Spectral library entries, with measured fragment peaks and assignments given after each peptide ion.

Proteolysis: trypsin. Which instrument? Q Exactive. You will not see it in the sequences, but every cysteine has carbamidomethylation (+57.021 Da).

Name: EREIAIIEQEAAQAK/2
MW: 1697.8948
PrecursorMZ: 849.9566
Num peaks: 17
147.1119 27 y1
175.1175 23
218.1484 58 y2
329.1787 13 y3-NH3
417.2423 21 y4
488.2797 24 y5
599.3094 6 b5
712.3936 44 b6
785.4294 23 y14 2+
825.4789 47 b7
840.9445 100 precursor-H2O 2+
874.4266 12 y8
954.5230 25 b8
1211.6226 30 b10
1282.6403 5
1353.6947 25 b12
1481.7489 21 b13
Confidence: 99%

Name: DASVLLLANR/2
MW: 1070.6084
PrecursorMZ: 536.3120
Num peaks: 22
157.1329 7
159.0758 19 a2
159.1119 5 int SV-CO
175.1182 18 y1
185.1640 7
187.0705 26 b2
187.1078 5 int SV
199.1799 2 int LL-CO
227.1736 2 int LL
240.1325 2
256.0917 54 b3-H2O
274.1021 30 b3
289.1609 5 y2
355.1597 31 b4-H2O
360.1973 32 y3
373.1707 9 b4
473.2809 59 y4
586.3647 85 y5
699.4482 100 y6
728.4416 5
798.5144 18 y7
885.5478 21 y8
Confidence: 99%

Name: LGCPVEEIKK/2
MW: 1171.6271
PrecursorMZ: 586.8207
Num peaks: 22
147.1108 5 y1
171.1115 5 b2
175.1180 3
188.1379 6
218.0578 1 int GC
275.2054 5 y2
303.1459 14 a3
326.1679 2 int PVE
331.1407 33 b3
421.7493 13 y7 2+
455.2098 16 int PVEE
492.7592 2 y8-H2O 2+
493.2549 4 y8-NH3 2+
501.7640 20 y8 2+
517.3325 2 y4
530.2765 3 y9 2+
568.2935 13 int PVEEI
646.3730 8 y5
696.3886 2 int PVEEIK
745.4418 3 y6
842.4927 100 y7
1059.5422 12 y9
Confidence: 99%

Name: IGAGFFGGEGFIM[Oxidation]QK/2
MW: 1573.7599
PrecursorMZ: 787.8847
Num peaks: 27
171.1118 38 b2
175.1178 11
231.1114 5
242.1485 5 b3
254.1476 5
258.1429 11 y2-NH3
273.1578 6
299.1692 10 b4
305.1583 35
333.1523 31 int GAGF
344.1951 12
358.2060 13 y3-CH4SO
401.2151 39
418.2423 59 a5
422.2034 56 y3
446.2379 5 b5
471.2885 5 y4-CH4SO
535.2851 12 y4
565.3094 17
675.3818 5 y6-CH4SO
739.3746 18 y6
868.4177 5 y7
918.4646 51 y9-CH4SO
925.4369 23 y8
982.4607 100 y9
1065.5328 32 y10-CH4SO
1129.5276 73 y10
Confidence: 99%

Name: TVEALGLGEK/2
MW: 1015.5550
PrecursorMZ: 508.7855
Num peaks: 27
143.1170 2
147.1121 5 y1
157.1328 1
159.0753 4
173.1276 100 a2
175.1181 9
183.1122 1 b2-H2O
199.1798 4
201.1223 32 b2
215.1378 2
229.1170 1 int VE
314.6771 1
330.1640 2 b3
333.1753 11 y3
403.2303 1
446.2573 1 y4
457.2741 12
459.2191 1
503.2797 16 y5
608.2877 3
616.3644 10 y6
643.3400 5
687.3988 21 y7
721.3713 1
798.4308 10 y8-H2O
805.4453 1
816.4418 60 y8
Confidence: 99%